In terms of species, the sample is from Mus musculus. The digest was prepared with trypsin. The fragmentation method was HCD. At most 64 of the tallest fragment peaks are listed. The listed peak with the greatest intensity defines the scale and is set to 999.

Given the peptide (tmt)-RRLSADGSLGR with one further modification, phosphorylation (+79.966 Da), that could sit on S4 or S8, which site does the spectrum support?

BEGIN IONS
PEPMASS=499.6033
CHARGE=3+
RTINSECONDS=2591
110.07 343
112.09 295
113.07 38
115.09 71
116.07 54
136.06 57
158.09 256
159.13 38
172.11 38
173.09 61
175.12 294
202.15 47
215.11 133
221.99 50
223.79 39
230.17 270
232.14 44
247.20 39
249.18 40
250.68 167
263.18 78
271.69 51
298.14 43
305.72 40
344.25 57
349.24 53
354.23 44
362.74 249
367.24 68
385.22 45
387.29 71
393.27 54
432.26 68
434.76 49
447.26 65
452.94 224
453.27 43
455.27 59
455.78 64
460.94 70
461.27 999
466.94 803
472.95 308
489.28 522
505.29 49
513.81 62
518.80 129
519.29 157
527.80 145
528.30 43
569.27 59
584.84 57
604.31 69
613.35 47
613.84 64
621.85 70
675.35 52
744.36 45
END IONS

When tested against y4 at 432.26, y5 at 489.28 and y6 at 604.31, the placement at S4 holds and the placement at S8 does not. The modification resides on S4; written in full, (tmt)-RRLS(ph)ADGSLGR.

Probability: 99%
Peak identities:
| m/z | ion |
|---|---|
| 112.09 | imm(R-NH3) |
| 158.09 | y1-NH3 |
| 175.12 | y1 |
| 215.11 | y2-NH3 |
| 230.17 | tag ion |
| 232.14 | y2 |
| 263.18 | b2-NH3^2+ |
| 271.69 | b2^2+ |
| 362.74 | b4-H3PO4^2+ |
| 432.26 | y4 |
| 455.78 | b6-H3PO4^2+ |
| 466.94 | parent-H3PO4^3+ |
| 489.28 | y5 |
| 527.80 | b8-H3PO4^2+ |
| 604.31 | y6 |
| 675.35 | y7 |
| 744.36 | y8-H3PO4 |